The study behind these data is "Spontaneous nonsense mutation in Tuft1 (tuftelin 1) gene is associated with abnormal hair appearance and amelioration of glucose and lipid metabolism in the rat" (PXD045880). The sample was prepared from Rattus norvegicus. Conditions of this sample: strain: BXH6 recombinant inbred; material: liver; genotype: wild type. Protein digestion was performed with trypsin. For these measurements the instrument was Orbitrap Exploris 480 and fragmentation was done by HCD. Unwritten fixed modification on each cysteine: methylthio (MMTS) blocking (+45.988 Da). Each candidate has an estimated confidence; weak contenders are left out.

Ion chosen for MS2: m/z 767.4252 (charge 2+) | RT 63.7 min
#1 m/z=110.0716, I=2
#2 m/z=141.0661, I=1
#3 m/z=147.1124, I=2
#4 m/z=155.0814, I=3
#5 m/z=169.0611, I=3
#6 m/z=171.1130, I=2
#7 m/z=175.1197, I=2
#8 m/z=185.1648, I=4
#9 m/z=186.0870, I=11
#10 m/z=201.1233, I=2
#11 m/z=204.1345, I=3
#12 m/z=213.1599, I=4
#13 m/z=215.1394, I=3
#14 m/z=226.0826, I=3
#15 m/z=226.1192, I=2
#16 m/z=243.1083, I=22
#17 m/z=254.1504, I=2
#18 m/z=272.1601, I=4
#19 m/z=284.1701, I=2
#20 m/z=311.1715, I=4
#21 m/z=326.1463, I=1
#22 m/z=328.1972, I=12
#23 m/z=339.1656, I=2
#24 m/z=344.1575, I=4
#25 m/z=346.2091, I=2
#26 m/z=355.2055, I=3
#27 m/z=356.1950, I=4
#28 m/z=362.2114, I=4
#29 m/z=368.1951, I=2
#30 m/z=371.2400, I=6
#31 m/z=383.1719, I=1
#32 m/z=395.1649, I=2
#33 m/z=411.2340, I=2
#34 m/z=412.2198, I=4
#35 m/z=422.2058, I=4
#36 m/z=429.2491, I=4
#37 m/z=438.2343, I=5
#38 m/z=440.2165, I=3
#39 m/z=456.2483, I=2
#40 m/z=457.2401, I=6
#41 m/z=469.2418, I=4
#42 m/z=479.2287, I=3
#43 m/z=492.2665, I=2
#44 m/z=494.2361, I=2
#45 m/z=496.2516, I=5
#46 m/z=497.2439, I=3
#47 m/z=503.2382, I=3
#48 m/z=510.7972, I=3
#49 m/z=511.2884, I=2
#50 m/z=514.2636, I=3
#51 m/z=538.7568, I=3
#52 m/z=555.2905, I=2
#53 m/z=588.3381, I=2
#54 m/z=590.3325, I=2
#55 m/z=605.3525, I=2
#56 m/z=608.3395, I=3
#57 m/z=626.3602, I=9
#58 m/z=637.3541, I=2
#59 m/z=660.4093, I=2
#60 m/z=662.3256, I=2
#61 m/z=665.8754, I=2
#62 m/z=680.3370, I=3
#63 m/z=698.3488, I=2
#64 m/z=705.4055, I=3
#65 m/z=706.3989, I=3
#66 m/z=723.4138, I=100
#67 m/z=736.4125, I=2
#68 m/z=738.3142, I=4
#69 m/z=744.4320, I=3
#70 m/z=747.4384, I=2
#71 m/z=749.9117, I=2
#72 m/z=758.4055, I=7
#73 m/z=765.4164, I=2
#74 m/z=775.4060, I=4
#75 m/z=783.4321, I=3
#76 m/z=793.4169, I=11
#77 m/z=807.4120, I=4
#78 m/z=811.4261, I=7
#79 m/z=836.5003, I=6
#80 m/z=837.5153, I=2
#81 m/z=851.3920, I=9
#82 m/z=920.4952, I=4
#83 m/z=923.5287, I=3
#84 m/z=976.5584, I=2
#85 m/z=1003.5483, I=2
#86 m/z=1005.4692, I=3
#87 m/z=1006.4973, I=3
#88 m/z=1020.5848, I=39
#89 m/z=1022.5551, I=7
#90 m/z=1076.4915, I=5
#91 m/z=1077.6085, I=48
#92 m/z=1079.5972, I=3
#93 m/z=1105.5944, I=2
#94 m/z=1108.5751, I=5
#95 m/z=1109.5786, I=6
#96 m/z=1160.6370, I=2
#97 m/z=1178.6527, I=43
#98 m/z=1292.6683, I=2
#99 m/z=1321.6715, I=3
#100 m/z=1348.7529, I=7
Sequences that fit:
  GQGLTGPSLPPGTPVR, firm, 99%
Mods: none
Formula: C67H112N20O21
Calculated mass: 1532.8311 Da
Error: +3.1 ppm
Matched intensity: 70%
Bond coverage: 11 of 15
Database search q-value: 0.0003
Source protein: Peroxisomal bifunctional enzyme (Ehhadh, P07896)
Protein's organism: Rattus norvegicus
Precursor neutral mass: 1532.836 Da
Fragment matches: y7+ = 723.4138; y11+ = 1077.6085; y12+ = 1178.6527; y10+ = 1020.5848; b3+ = 243.1083; a4+ = 328.1972; b2+ = 186.0870; b9-H2O+ = 793.4169; y6+ = 626.3602; b9+ = 811.4261; p-H2O++ = 758.4055; y14+ = 1348.7529; y3+ = 371.2400; b5+ = 457.2401; y8+ = 836.5003; b6-H2O+ = 496.2516; b4+ = 356.1950; int. GLT = 272.1601; a5+ = 429.2491; b2-NH3+ = 169.0611; y7-H2O+ = 705.4055; y9+ = 923.5287; b6+ = 514.2636; b5-NH3+ = 440.2165; int. LT = 215.1394; a9+ = 783.4321; int. GP = 155.0814; y10++ = 510.7972; b8-H2O+ = 680.3370; b6-NH3+ = 497.2439; b3-NH3+ = 226.0826; y7-NH3+ = 706.3989; int. SL = 201.1233; b4-NH3+ = 339.1656; y12-H2O+ = 1160.6370; int. GLT-H2O = 254.1504; y1+ = 175.1197; y14-H2O++ = 665.8754; b8+ = 698.3488; y10-NH3+ = 1003.5483; int. GL = 171.1130
Another precursor seems to contribute: AADHVEDLPGALSTLSDLHAHK, charge 3, m/z 766.39; its peaks: y1+ = 147.1124; y2+ = 284.1701; b4+ = 395.1649; y4+ = 492.2665; b5+ = 494.2361; y5+ = 605.3525; y7+ = 807.4120; b8+ = 851.3920; y8+ = 920.4952; b10+ = 1005.4692; y10+ = 1108.5751